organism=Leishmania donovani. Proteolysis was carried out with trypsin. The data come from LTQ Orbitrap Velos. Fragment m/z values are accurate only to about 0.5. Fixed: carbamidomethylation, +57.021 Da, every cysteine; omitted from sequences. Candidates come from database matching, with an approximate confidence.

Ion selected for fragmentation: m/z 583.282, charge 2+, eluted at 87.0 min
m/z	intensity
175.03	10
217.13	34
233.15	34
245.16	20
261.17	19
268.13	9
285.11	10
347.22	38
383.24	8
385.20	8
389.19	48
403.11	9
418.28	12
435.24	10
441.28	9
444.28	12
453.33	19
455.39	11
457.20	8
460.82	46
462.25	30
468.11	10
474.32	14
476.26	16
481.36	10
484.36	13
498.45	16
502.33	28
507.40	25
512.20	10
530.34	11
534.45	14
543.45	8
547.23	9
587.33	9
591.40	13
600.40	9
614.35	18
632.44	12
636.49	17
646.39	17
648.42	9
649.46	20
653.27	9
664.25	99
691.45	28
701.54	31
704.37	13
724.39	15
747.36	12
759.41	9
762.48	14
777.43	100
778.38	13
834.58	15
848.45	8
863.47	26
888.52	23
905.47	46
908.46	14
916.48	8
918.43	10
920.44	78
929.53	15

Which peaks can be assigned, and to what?
y1+ +R	175.03
y3+ +GD	347.22
y4+ +D	462.25
y6+ +SD	664.25
y7+ +L	777.43
y8+ +Q	905.47
y8++	453.33
b2+ +FL	261.17
b4+ +QL	502.33
b6+ +SD	704.37
b4-H2O+	484.36
a2+	233.15
a4+	474.32
b3+ or y7++	389.19
y7+ isotope	778.38

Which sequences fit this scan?
FLQLSDDGDR [secure, 99%]

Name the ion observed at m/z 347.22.
Peak m/z 347.22 -> y3+: the last 3 residues (GDR), charge 1+.

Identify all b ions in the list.
b2, b4 and b6.